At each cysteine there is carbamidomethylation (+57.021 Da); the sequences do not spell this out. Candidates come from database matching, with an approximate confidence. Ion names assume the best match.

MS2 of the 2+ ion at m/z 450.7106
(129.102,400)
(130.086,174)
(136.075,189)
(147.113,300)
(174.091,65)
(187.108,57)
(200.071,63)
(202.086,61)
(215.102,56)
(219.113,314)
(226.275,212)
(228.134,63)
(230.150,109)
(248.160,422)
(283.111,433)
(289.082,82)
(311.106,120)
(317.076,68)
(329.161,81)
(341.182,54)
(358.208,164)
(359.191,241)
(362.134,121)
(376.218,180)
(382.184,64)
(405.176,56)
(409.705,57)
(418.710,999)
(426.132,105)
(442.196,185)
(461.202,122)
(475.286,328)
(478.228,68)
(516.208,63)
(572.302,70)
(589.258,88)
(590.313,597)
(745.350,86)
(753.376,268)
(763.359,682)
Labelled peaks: 147.113 -> y1, 248.160 -> y2, 376.218 -> y3, 475.286 -> y4, 590.313 -> y5, 753.376 -> y6, 311.106 -> b2, 426.132 -> b3, 129.102 -> y1-H2O, 130.086 -> y1-NH3, 230.150 -> y2-H2O, 358.208 -> y3-H2O, 359.191 -> y3-NH3, 572.302 -> y5-H2O, 362.134 -> b3-CH4SO, 461.202 -> b4-CH4SO, 589.258 -> b5-CH4SO, 283.111 -> a2, 418.710 -> p-CH4SO^2, 442.196 -> p-NH3^2, 187.108 -> internal DV-CO, 215.102 -> internal DV, 228.134 -> internal VQ, 136.075 -> imm Y
Interpretation: M(ox)YDVQTK
Reliability: near certain, 99%
Mods: oxidation on M1 | Molecular formula: C38H61N9O14S | Error: +0.9 ppm | Residues whose order the peaks leave open: none

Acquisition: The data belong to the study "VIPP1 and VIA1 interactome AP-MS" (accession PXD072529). Species listed for the study: Synechocystis sp. PCC 6803 and Chlamydomonas reinhardtii. Sample details: extract: co-immunoprecipitation eluate, in-gel trypsin digest. The proteins underwent trypsin digestion. Acquired with HCD fragmentation.